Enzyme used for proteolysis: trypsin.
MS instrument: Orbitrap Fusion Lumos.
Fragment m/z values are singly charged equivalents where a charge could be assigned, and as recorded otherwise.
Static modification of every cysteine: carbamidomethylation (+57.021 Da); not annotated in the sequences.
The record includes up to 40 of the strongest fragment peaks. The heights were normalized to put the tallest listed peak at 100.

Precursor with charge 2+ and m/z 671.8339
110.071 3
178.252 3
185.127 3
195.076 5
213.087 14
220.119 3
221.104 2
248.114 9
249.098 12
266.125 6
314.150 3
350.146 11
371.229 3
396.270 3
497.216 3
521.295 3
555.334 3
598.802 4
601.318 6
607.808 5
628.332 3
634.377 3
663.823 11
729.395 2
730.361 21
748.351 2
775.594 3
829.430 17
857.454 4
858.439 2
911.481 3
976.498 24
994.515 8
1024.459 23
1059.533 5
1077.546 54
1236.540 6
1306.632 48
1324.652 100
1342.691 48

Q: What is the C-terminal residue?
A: That is arginine (R).

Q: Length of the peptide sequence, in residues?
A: Number of residues: 11.

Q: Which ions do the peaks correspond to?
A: 185.127 is y1+ +R(+10.01), 371.229 is y3+ +SV, 601.318 is y5+ +TE, 730.361 is y6+ +E, 829.430 is y7+ +V, 976.498 is y8+ +F, 1077.546 is y9+ +T, 607.808 is y10++ +H, 266.125 is b2+ +QH, 1059.533 is y9-H2O+, 598.802 is y10-H2O++, 248.114 is b2-H2O+, 249.098 is b2-NH3+, 350.146 is b3-NH3+, 497.216 is b4-NH3+, 110.071 is imm. H

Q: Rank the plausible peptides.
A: QHTFVETESVR(+10.01) (0.99)

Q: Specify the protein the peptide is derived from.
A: Coatomer subunit delta (ARCN1, P48444), residues 45 to 55.

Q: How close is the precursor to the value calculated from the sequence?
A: Against the calculated m/z of 671.8349, the error is -1.5 ppm.

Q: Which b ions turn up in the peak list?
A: b2.